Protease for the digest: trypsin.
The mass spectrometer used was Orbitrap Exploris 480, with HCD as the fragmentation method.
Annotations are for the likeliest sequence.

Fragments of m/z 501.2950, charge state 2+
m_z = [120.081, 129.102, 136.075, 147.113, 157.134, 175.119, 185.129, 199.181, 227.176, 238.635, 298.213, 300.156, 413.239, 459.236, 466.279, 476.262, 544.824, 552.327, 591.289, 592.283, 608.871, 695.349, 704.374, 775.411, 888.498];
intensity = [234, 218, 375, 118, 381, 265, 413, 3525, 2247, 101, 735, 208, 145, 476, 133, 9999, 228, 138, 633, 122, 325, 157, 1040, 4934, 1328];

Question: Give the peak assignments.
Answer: 175.119: y1, 476.262: y4, 238.635: y4^2, 591.289: y5, 704.374: y6, 775.411: y7, 888.498: y8, 227.176: b2, 298.213: b3, 459.236: y4-NH3, 199.181: a2, 157.134: int(LA-CO), 185.129: int(LA), 300.156: int(ALD), 413.239: int(LALD), 120.081: imm(F)

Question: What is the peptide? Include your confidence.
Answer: ILALDPGFR, very high

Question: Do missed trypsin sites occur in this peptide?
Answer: The peptide contains none.

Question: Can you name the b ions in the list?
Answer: b2 and b3.

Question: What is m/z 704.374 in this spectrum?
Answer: m/z 704.374 is labelled y6, which refers to the last 6 residues (LDPGFR), charge 1+.

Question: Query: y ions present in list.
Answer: y1, y4, y5, y6, y7 and y8.